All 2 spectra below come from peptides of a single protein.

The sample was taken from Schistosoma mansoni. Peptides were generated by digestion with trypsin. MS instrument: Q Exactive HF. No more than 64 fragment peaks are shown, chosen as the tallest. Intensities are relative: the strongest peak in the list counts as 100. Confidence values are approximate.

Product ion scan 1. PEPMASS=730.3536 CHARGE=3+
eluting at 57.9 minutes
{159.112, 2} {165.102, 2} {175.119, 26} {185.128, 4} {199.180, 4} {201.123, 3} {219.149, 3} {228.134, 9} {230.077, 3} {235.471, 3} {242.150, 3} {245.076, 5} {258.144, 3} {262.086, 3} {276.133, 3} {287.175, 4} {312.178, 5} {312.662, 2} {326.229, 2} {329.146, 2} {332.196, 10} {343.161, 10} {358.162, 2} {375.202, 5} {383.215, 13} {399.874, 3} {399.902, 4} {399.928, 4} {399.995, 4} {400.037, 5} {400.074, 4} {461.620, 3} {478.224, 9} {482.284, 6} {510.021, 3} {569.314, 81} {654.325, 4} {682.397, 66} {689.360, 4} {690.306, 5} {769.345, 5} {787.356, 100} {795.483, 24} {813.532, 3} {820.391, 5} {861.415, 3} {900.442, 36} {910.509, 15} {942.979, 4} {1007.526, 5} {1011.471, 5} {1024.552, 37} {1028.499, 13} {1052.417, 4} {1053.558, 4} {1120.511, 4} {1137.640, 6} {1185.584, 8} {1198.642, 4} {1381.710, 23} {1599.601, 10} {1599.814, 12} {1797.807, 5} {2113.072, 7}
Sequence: GTSTTM(ox)NVDELNDLISVAHR, confident, 99%
Assigned peaks:
{159.112, 2}(?) {165.102, 2}(?) {175.119, 26}(y1+) {185.128, 4}(?) {199.180, 4}(?) {201.123, 3}(IS internal) {219.149, 3}(?) {228.134, 9}(LN internal) {230.077, 3}(ND internal) {235.471, 3}(?) {242.150, 3}(?) {245.076, 5}(DE internal) {258.144, 3}(SVA internal) {262.086, 3}(M(ox)N internal) {276.133, 3}(?) {287.175, 4}(?) {312.178, 5}(y2+) {312.662, 2}(?) {326.229, 2}(?) {329.146, 2}(b4-H2O+) {332.196, 10}(?) {343.161, 10}(LND internal) {358.162, 2}(DEL internal) {375.202, 5}(?) {383.215, 13}(y3+) {399.874, 3}(?) {399.902, 4}(?) {399.928, 4}(?) {399.995, 4}(?) {400.037, 5}(?) {400.074, 4}(?) {461.620, 3}(?) {478.224, 9}(?) {482.284, 6}(y4+) {510.021, 3}(?) {569.314, 81}(y5+) {654.325, 4}(?) {682.397, 66}(y6+) {689.360, 4}(?) {690.306, 5}(?) {769.345, 5}(?) {787.356, 100}(?) {795.483, 24}(y7+) {813.532, 3}(?) {820.391, 5}(?) {861.415, 3}(?) {900.442, 36}(?) {910.509, 15}(y8+) {942.979, 4}(?) {1007.526, 5}(y9-NH3+) {1011.471, 5}(?) {1024.552, 37}(y9+) {1028.499, 13}(?) {1052.417, 4}(b10+) {1053.558, 4}(?) {1120.511, 4}(?) {1137.640, 6}(y10+) {1185.584, 8}(?) {1198.642, 4}(?) {1381.710, 23}(y12+) {1599.601, 10}(?) {1599.814, 12}(?) {1797.807, 5}(?) {2113.072, 7}(?)
Further peaks fit a co-eluting peptide: LAFVQLPPDTSDR, charge 2, m/z 729.88; its peaks: 185.128 is b2+, 332.196 is b3+, 478.224 is y4+, 690.306 is y6+, 787.356 is y7+, 900.442 is y8+, 1028.499 is y9+

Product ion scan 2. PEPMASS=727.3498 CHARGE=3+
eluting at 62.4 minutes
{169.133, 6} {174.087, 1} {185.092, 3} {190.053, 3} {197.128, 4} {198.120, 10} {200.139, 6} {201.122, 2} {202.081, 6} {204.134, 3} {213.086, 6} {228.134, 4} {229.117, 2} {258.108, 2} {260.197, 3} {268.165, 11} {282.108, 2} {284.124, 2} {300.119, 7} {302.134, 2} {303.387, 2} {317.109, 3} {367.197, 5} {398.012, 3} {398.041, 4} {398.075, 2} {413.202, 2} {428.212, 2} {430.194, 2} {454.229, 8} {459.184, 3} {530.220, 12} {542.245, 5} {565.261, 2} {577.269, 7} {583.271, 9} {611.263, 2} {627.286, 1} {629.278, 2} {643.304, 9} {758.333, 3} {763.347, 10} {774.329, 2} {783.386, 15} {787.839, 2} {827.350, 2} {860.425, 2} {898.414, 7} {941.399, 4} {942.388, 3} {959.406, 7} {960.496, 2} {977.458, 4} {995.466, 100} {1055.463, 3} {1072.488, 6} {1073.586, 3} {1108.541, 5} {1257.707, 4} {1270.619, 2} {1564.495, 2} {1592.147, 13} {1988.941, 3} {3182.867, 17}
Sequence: NSEQAIDSNIIPDSIESYGK, confident, 99%
Assigned peaks:
{169.133, 6}(?) {174.087, 1}(a2+) {185.092, 3}(PD-CO internal) {190.053, 3}(?) {197.128, 4}(?) {198.120, 10}(?) {200.139, 6}(NI-CO internal) {201.122, 2}(SI internal) {202.081, 6}(b2+) {204.134, 3}(y2+) {213.086, 6}(PD internal) {228.134, 4}(NI internal) {229.117, 2}(ID internal) {258.108, 2}(EQ internal) {260.197, 3}(?) {268.165, 11}(?) {282.108, 2}(PDS-H2O internal) {284.124, 2}(?) {300.119, 7}(PDS internal) {302.134, 2}(?) {303.387, 2}(?) {317.109, 3}(DSN internal) {367.197, 5}(y3+) {398.012, 3}(?) {398.041, 4}(?) {398.075, 2}(?) {413.202, 2}(IPDS internal) {428.212, 2}(QAID internal) {430.194, 2}(IDSN internal) {454.229, 8}(y4+) {459.184, 3}(b4+) {530.220, 12}(b5+) {542.245, 5}(PDSIE internal) {565.261, 2}(y5-H2O+) {577.269, 7}(?) {583.271, 9}(y5+) {611.263, 2}(?) {627.286, 1}(?) {629.278, 2}(PDSIES internal) {643.304, 9}(b6+) {758.333, 3}(b7+) {763.347, 10}(?) {774.329, 2}(?) {783.386, 15}(y7+) {787.839, 2}(?) {827.350, 2}(b8-H2O+) {860.425, 2}(?) {898.414, 7}(y8+) {941.399, 4}(b9-H2O+) {942.388, 3}(?) {959.406, 7}(b9+) {960.496, 2}(?) {977.458, 4}(y9-H2O+) {995.466, 100}(y9+) {1055.463, 3}(b10-NH3+) {1072.488, 6}(b10+) {1073.586, 3}(?) {1108.541, 5}(y10+) {1257.707, 4}(?) {1270.619, 2}(?) {1564.495, 2}(?) {1592.147, 13}(?) {1988.941, 3}(?) {3182.867, 17}(?)

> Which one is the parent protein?
MICOS complex subunit MIC60 (A0A3Q0KGG3).

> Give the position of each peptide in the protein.
NSEQAIDSNIIPDSIESYGK (268-287), GTSTTMNVDELNDLISVAHR (342-361).

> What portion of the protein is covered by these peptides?
The protein has 746 residues and they cover 40 of them (5%).